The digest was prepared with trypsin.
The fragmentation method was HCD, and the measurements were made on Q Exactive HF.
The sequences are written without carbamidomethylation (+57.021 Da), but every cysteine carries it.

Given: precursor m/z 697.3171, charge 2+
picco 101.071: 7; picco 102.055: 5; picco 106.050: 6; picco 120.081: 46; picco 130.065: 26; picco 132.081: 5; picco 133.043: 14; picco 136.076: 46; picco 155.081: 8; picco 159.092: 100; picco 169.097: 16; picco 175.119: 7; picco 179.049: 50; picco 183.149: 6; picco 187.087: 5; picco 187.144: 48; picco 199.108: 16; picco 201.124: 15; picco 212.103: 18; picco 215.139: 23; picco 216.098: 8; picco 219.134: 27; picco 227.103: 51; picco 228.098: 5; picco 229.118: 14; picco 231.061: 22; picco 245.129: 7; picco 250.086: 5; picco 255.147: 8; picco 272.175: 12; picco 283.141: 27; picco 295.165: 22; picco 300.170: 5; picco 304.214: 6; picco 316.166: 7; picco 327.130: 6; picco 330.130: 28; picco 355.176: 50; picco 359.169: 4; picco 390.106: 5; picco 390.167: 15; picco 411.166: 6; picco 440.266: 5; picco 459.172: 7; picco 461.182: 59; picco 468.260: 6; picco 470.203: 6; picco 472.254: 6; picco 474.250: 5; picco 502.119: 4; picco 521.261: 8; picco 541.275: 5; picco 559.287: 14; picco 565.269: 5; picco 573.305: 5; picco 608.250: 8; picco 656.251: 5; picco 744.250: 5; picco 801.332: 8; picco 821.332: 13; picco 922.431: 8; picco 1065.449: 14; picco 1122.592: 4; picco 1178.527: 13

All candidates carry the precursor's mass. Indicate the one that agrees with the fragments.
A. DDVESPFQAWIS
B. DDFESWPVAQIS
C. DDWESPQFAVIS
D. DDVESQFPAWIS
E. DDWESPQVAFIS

The peptide is DDVESQFPAWIS (D). b and y ions with a match: 5 for A, 3 for B, 3 for C, 7 for D and 3 for E.

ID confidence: 99%
Identified fragments: y1 +S (106.050), y2 +I (219.134), y5 +PAW (573.305), b2 +DD (231.061), b3 +V (330.130), b4 +E (459.172), b7 +SQF (821.332), y2-H2O (201.124), b6-H2O (656.251), internal FPA (316.166), internal PAW (355.176), internal PAWI (468.260), immonium Q (101.071), immonium E (102.055), immonium F (120.081), immonium W (159.092)